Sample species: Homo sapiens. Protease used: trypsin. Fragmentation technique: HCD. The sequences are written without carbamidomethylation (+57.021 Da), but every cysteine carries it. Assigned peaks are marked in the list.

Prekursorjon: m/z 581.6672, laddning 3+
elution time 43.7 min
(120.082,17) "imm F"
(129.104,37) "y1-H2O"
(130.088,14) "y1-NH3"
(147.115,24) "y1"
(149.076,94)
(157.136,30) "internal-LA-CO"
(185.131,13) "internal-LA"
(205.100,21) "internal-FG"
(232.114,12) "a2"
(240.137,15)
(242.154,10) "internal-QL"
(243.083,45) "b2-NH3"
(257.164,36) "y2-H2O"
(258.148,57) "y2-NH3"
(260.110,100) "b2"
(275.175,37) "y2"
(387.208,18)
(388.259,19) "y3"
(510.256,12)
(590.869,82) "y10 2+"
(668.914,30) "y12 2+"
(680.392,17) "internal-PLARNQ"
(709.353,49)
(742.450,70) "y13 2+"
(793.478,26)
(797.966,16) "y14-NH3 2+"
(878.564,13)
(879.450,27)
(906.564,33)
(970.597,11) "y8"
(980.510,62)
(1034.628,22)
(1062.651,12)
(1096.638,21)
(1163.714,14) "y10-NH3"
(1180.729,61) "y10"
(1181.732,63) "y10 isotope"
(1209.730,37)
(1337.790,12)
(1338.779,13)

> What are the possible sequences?
MQFGVPLARNQLIQK
Probability: 99%

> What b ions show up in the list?
b2.

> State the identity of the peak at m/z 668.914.
m/z 668.914 is assigned as y12 2+, that is, the last 12 residues (GVPLARNQLIQK), charge 2+.

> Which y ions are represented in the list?
y1, y2, y3, y8, y10, y12 and y13.

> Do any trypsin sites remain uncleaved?
The sequence shows 1: after R9.